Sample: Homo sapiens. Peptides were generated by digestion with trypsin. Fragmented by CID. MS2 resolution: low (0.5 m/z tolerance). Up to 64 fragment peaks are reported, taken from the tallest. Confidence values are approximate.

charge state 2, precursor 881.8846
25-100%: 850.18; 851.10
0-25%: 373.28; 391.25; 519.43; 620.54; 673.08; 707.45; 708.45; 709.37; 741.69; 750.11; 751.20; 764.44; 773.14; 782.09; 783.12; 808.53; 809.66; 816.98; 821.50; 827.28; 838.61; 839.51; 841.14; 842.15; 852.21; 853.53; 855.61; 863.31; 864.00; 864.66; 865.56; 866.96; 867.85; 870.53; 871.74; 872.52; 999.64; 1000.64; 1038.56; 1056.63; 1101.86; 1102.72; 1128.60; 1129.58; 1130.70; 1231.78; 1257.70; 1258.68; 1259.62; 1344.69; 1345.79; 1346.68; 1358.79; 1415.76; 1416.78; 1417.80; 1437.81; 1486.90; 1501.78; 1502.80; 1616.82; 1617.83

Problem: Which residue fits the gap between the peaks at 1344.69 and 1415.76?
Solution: Gap 71.07: alanine (A), residue mass 71.04.

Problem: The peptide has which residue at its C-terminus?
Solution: Lysine, written K.

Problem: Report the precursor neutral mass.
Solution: Mass (neutral) 1761.755 Da, computed as (m/z − 1.00728) × 2.

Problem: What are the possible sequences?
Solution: SLM[Oxidation]ASEEEYSTKEDK (confidence 0.99)

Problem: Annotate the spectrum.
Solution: y3 391.25, y4 519.43, y6 707.45, b7 764.44, y13^2+ 782.09, y14^2+ 838.61, y7 870.53, y8 999.64, y8 iso1 1000.64, b9-18 1038.56, b9 1056.63, y9 1128.60, y9 iso1 1129.58, y10 1257.70, y10 iso1 1258.68, y11 1344.69, y11 iso1 1345.79, y12 1415.76, y12 iso1 1416.78, b13 1501.78, b13 iso1 1502.80, b14 1616.82

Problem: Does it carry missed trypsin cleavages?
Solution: 1; cleavage was missed after K12.

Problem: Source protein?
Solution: Isoform 2 of Tropomyosin beta chain (TPM2, P07951-2), residues 206 to 220; it is shared, with other genes numbering 1.

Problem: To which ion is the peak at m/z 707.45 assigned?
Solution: Assignment for m/z 707.45: y6, i.e. the last 6 residues (STKEDK), charge 1+.

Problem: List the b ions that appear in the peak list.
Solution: b7, b9, b13 and b14.